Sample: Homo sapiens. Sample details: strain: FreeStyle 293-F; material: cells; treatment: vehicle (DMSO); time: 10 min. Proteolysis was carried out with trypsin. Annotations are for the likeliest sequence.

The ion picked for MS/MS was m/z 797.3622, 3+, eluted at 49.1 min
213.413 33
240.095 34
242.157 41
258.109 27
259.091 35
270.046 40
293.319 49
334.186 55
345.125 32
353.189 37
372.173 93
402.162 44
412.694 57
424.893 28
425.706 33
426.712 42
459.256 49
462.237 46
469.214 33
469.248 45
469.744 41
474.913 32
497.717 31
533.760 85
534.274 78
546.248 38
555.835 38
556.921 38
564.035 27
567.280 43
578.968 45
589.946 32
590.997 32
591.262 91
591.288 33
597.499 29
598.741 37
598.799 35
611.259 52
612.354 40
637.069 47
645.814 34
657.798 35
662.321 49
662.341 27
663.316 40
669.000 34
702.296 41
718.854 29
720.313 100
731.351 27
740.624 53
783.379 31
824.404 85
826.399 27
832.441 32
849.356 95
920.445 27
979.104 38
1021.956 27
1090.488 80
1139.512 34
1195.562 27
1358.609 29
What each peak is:
ion	m/z
y4	462.237
y5	591.262
y6	720.313
y7	849.356
y9	1090.488
y12++	731.351
y6-H2O	702.296
Peptide candidates:
- [+57.0215]-MQQNIQELEEQLEEEESAR 0.30